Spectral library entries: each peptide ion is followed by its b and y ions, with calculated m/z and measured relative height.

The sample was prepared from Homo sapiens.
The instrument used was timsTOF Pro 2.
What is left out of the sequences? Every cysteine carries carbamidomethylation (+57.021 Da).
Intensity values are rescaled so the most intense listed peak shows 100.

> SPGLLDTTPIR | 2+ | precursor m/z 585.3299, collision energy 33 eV
242.1135 25 b3
288.2030 20 y2
355.1976 18 b4
385.2558 29 y3
468.2816 13 b5
486.3035 20 y4
583.3086 14 b6
587.3511 77 y5
684.3563 12 b7
702.3781 100 y6
815.4622 88 y7
928.5462 27 y8
985.5677 19 y9
995.5408 15 b10
1082.6205 2 y10

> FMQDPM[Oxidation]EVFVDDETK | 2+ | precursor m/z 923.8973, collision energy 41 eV
279.1162 59 b2
377.2031 38 y3
407.1747 15 b3
492.2300 48 y4
522.2017 100 b4
607.2570 35 y5
706.3254 41 y6
766.2899 37 b6
853.3938 39 y7
895.3325 39 b7
952.4622 29 y8
994.4009 4 b8
1228.5402 12 y10
1240.5377 64 b10
1325.5930 40 y11

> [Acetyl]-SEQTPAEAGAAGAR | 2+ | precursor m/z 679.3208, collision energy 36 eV
259.0925 49 b2
387.1510 37 b3
488.1987 100 b4
502.2732 25 y6
573.3104 44 y7
702.3529 42 y8
773.3900 42 y9
870.4428 57 y10
971.4905 50 y11

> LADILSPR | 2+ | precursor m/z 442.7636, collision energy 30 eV
272.1717 43 y2
472.2878 15 y4
613.3555 11 b6
700.3988 32 y6
771.4359 100 y7